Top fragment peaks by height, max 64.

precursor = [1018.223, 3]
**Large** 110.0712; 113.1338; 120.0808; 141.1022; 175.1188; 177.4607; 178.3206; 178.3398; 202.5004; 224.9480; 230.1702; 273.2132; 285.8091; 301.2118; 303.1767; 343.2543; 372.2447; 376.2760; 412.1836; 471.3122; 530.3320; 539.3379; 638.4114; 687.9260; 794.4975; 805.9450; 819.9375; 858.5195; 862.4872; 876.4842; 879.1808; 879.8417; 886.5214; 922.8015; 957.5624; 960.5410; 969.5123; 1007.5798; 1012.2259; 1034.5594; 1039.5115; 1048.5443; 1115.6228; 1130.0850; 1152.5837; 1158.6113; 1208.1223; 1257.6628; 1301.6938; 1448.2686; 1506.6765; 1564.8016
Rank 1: [+42.0106]-MEDYTK[+229.1629]IEK[+229.1629]IGEGTYGVVYK[+229.1629] (high)
Chemical formula: C131[13C]12H225N26[15N]3O41S; Monoisotopic mass: 3051.6447 Da; Cleavages seen: 14 of 19; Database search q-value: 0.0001; From protein: Cyclin-dependent kinase 1 (CDK1, P06493); Position in protein: 1-20; Neutral mass: 3051.647 Da; Order not shown by the fragments: E2-D3, Y4-K6, G11-E12, G13-T14
Peak assignments: 376.2760 -> y1+ +K[+229.1629], 539.3379 -> y2+ +Y, 638.4114 -> y3+ +V, 794.4975 -> y5+ +GV, 957.5624 -> y6+ +Y, 1115.6228 -> y8+ +GT, 1301.6938 -> y10+ +GE, 886.5214 -> y12++ +K[+229.1629]I, 1007.5798 -> y14++ +IE, 879.1808 -> y17+++ +YTK[+229.1629], 960.5410 -> y19+++ +ED, 1039.5115 -> b6+, 1152.5837 -> b7+ +I, 819.9375 -> b9++ +EK[+229.1629], 876.4842 -> b10++ +I, 969.5123 -> b12++ +GE, 1048.5443 -> b14++ +GT, 1130.0850 -> b15++ +Y, 1158.6113 -> b16++ +G, 1208.1223 -> b17++ +V, 1257.6628 -> b18++ +V, 1012.2259 -> precursor-H2O+++, 230.1702 -> whole tag

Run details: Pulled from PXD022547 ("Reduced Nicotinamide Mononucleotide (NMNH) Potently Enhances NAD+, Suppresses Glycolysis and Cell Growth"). The biological material was derived from Homo sapiens. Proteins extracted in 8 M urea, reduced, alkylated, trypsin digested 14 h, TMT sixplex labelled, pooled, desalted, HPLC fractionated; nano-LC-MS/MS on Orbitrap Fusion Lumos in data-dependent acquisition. The digest was prepared with trypsin. Data were collected with HCD fragmentation on Orbitrap Fusion Lumos.